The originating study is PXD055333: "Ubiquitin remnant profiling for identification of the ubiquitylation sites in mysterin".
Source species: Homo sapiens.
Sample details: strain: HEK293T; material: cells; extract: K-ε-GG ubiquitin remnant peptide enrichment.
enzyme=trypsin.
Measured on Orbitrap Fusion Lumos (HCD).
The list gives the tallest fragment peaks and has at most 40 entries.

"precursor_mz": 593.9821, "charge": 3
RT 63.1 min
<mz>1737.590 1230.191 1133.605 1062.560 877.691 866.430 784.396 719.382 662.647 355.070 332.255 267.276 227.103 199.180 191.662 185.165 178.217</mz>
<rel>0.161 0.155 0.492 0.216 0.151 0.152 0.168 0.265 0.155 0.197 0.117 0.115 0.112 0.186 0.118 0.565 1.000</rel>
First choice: VIAEAYATK(gg)GLC(cam)LEK
Estimated probability: 90%
Calculated mass: 1778.9237 Da | Mass error: +0.4 ppm | Intensity explained: 39% | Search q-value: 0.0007 | From protein: Tetratricopeptide repeat protein 7B (TTC7B, Q86TV6) | Location: 140-154 | Protein's organism: Homo sapiens | Neutral mass: 1778.924 Da | Order taken from the database: V1-I2, A3-Y6, T8-K9, G10-K15
Ion assignments: y6 719.38, y8 1062.56, y9 1133.61, y13++ 784.40, a2 185.17